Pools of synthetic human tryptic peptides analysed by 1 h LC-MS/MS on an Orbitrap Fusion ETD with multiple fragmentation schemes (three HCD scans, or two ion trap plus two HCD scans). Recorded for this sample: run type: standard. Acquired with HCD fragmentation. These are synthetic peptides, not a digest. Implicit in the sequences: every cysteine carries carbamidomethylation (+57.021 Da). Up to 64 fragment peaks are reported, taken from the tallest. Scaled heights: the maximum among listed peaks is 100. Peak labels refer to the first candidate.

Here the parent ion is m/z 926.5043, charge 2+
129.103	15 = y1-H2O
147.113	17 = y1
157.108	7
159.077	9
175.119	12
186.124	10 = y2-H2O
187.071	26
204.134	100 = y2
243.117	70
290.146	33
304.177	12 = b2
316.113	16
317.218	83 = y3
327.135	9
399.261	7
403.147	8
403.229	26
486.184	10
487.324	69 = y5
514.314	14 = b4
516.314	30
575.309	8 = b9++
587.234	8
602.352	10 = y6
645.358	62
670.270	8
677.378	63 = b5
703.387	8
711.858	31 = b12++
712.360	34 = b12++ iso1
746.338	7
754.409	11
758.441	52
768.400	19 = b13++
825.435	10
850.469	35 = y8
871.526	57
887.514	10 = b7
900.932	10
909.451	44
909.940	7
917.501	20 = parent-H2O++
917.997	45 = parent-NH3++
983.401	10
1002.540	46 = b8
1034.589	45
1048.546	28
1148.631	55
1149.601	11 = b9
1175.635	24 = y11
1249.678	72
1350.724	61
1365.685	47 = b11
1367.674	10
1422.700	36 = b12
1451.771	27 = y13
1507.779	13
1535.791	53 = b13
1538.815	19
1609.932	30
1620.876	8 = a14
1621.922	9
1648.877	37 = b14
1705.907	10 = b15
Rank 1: RFPLYPLDFTDGIIGK 0.99
Modified residues: none
Chemical formula: C89H134N20O23
Precursor mass error: +0.5 ppm
Explained intensity: 50%
Neutral mass: 1850.994 Da
Residues the ladder does not order: R1-F2, P6-L7
Further peaks fit a co-eluting peptide: GEESTTTNYLIELIDR (2+), giving 175.119 (y1); 187.071 (b2); 290.146 (y2); 316.113 (b3); 403.147 (b4); 403.229 (y3); 516.314 (y4); 645.358 (y5); 758.441 (y6); 871.526 (y7); 983.401 (b9); 1034.589 (y8); 1148.631 (y9); 1249.678 (y10); 1350.724 (y11); 1538.815 (y13)